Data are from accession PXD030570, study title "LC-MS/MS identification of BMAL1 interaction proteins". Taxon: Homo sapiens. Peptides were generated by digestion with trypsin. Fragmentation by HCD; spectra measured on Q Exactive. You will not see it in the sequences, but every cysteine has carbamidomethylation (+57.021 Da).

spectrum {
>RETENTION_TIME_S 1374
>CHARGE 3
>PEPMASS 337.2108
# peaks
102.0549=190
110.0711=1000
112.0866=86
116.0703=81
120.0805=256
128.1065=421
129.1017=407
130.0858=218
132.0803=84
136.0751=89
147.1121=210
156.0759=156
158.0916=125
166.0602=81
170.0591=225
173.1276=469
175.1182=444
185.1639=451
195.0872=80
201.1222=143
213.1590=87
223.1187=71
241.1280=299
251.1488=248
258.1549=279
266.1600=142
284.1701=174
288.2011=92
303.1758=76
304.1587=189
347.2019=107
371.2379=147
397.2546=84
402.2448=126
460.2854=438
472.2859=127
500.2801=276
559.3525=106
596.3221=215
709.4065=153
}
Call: TRLELLHK
Confidence in the match: confident
Mods: none
Backbone bonds with an ion: 6 of 7
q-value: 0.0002
From protein: ORC ubiquitin ligase 1 (OBI1, Q5W0B1)
Measured neutral mass: 1008.611 Da
Ions assigned: imm E at 102.0549; imm H at 110.0711; imm R-NH3 at 112.0866; y(1)-H2O at 129.1017; y(1)-NH3 at 130.0858; y(1) at 147.1121; b(2)-NH3 at 241.1280; b(2) at 258.1549; y(2)-H2O at 266.1600; y(2) at 284.1701; b(3) at 371.2379; y(3) at 397.2546; a(4) at 472.2859; b(4) at 500.2801